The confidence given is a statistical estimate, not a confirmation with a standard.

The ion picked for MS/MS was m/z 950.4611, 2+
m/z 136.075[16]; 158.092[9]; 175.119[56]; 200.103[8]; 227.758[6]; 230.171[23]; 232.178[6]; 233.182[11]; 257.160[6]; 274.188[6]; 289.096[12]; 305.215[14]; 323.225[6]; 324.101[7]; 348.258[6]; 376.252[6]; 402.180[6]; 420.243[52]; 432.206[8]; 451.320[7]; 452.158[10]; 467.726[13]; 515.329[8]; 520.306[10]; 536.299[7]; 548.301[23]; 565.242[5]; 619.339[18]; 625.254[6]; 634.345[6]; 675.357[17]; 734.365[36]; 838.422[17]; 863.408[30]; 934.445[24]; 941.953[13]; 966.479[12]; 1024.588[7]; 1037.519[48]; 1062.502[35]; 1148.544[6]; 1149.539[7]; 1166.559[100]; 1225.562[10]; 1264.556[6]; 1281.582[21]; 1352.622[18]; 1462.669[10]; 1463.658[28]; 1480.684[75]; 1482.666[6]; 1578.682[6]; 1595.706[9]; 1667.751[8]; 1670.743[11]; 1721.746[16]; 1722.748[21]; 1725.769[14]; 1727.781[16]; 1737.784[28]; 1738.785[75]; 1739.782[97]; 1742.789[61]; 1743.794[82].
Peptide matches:
- [TMTpro]-DQADEAQYC[Carbamidomethyl]QLVR (prob. 99%)
Elemental formula: C73[13C]7H127N21[15N]2O28S; Theoretical neutral mass: 1898.9117 Da; Intensity explained: 58%; Bond coverage: 11 of 12; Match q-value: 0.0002; Source protein: Branched-chain alpha-ketoacid dehydrogenase kinase (BCKDK, O14874); Residues: 144-156; Organism: Homo sapiens; Stretches of unproven order: Q10-L11
Peak annotations:
- y1 +R, 175.119
- y2 +V, 274.188
- y4 +QL, 515.329
- y5 +C[Carbamidomethyl], 675.357
- y6 +Y, 838.422
- y7 +Q, 966.479
- y8 +A, 1037.519
- y9 +E, 1166.559
- y10 +D, 1281.582
- y11 +A, 1352.622
- y12 +Q, 1480.684
- b1 +[TMTpro]-D, 420.243
- b2 +Q, 548.301
- b3 +A, 619.339
- b4 +D, 734.365
- b5 +E, 863.408
- b6 +A, 934.445
- b7 +Q, 1062.502
- b8 +Y, 1225.562
- y1-NH3, 158.092
- y2-NH3, 257.160
- y9-H2O, 1148.544
- y9-NH3, 1149.539
- y10-NH3, 1264.556
- y12-H2O, 1462.669
- y12-NH3, 1463.658
- a2, 520.306
- parent-NH3(2+), 941.953
- internal-QA, 200.103
- internal-C[Carbamidomethyl]Q, 289.096
- internal-YC[Carbamidomethyl], 324.101
- internal-C[Carbamidomethyl]QL, 402.180
- internal-QYC[Carbamidomethyl], 452.158
- internal-YC[Carbamidomethyl]QL, 565.242
- Imm-Y, 136.075
- whole tag, 305.215

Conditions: Sample source (organism): Homo sapiens. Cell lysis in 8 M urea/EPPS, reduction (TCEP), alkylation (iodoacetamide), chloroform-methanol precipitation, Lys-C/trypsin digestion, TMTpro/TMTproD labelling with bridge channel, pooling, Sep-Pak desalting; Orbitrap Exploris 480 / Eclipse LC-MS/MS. Recorded for this sample: material: cells. Enzyme used for proteolysis: trypsin. Precursors were fragmented using HCD.